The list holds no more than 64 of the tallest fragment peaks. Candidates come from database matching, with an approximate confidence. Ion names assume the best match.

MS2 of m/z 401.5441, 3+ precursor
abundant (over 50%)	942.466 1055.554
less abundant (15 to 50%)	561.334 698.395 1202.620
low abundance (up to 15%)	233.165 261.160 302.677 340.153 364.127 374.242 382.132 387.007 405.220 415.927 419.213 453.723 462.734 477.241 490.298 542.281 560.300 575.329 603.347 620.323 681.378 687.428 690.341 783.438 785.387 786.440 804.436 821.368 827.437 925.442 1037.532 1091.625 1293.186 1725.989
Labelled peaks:
490.298: y3
561.334: y4
698.395: y5
827.437: y6
942.466: y7
1055.554: y8
261.160: b2
405.220: y6-H2O 2+
925.442: y7-NH3
462.734: y7-H2O 2+
1037.532: y8-H2O
233.165: a2
1202.620: parent
Best match: FIDEHATK[hydroxyisobutyryl]R (fairly confident)
Mods: hydroxyisobutyrylation on K8; Calculated monoisotopic mass: 1201.6091 Da; Intensity explained: 78%; Backbone bonds with an ion: 6 of 8; From protein: Protein disulfide-isomerase A4 (Pdia4, P08003); Taxon: Mus musculus; Neutral mass: 1201.610 Da; Stretches of unproven order: T7-R9

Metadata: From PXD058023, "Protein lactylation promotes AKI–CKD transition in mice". The sample is from Mus musculus. Sample conditions: material: kidney. Digestion was done with trypsin. Instrument = timsTOF Pro. Note that fragments of known charge are reported as if singly charged.